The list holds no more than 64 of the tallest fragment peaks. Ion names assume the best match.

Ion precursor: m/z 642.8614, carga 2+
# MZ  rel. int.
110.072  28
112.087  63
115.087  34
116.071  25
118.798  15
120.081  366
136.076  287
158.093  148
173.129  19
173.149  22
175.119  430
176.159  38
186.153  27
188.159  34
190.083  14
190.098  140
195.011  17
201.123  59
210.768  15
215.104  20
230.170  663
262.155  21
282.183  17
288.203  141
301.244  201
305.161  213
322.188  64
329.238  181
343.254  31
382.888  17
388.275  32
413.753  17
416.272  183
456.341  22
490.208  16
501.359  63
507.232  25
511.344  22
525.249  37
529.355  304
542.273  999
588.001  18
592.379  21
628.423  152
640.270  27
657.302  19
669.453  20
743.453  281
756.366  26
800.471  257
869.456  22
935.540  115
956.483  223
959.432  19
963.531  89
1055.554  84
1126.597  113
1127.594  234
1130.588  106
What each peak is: R-NH3 immonium 112.087 | F immonium 120.081 | Y immonium 136.076 | y1-NH3 158.093 | internal-SL-CO 173.129 | y1 175.119 | internal-SL 201.123 | internal-VD 215.104 | cleaved tag 230.170 | a1 301.244 | y2-NH3 305.161 | y2 322.188 | b1 329.238 | a2 388.275 | b2 416.272 | a3 501.359 | b3-H2O 511.344 | y4-NH3 525.249 | b3 529.355 | y4 542.273 | b4 628.423 | y5-NH3 640.270 | y5 657.302 | b5 743.453 | y6 756.366 | b6 800.471 | y7 869.456 | a7 935.540 | y8 956.483 | b7 963.531
Match: [+229.1629]-VSLVDGYFR
Confidence: very high
Modified residues: a TMT 6/10/11-plex tag on the N-terminus; Share of listed intensity explained: 81%; Cleavages seen: 8 of 8; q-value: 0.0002

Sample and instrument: This one is from Homo sapiens. Conditions of this sample: material: lysate mix of HEK293, K-562, HepG2 cells and placenta; method: kinobeads pull-down, TMT labelled. Proteolysis: trypsin.